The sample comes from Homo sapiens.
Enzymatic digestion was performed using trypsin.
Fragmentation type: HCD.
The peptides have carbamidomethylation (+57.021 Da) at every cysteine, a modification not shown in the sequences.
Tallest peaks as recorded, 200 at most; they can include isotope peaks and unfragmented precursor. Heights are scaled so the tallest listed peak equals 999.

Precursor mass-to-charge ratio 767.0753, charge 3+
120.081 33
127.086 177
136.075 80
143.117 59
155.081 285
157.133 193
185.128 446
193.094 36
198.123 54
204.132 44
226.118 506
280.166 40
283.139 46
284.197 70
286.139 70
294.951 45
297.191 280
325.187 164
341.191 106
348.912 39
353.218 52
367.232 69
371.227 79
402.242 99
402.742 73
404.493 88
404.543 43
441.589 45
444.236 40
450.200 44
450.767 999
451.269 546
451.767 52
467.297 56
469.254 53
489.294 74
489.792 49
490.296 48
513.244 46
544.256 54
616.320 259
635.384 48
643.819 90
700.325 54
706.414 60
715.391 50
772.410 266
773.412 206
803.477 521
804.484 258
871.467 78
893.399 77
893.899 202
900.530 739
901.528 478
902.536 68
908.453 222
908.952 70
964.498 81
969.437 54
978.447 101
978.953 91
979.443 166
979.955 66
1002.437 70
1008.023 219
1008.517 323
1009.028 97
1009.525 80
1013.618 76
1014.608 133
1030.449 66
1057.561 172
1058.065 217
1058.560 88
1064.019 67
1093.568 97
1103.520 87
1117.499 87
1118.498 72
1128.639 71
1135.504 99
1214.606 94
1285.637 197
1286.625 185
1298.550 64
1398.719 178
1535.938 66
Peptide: IAVSIEDEAN(+0.98)KDLPPAALLYR
Confidence: probable, 95%
Close rivals: none
Modified residues: deamidation on N10
Chemical formula: C103H167N25O34
Calculated mass: 2298.2107 Da
Mass error: -2.9 ppm
Explained intensity: 45%
Protein match: Constitutive coactivator of PPAR-gamma-like protein 1 (FAM120A, Q9NZB2)
Precursor neutral mass: 2298.204 Da
Ion assignments: 635.384 (y5+), 803.477 (y7+), 402.242 (y7++), 900.530 (y8+), 450.767 (y8++), 1013.618 (y9+), 1128.639 (y10+), 908.453 (y16++), 1008.517 (y18++), 1093.568 (y20++), 185.128 (b2+), 284.197 (b3+), 371.227 (b4+), 353.218 (b4-H2O+), 157.133 (a2+), 136.075 (immonium Y), 402.742 (y7++ M+1), 451.269 (y8++ M+1), 451.767 (y8++ M+2), 804.484 (y7+ M+1), 901.528 (y8+ M+1), 902.536 (y8+ M+2), 908.952 (y16++ M+1)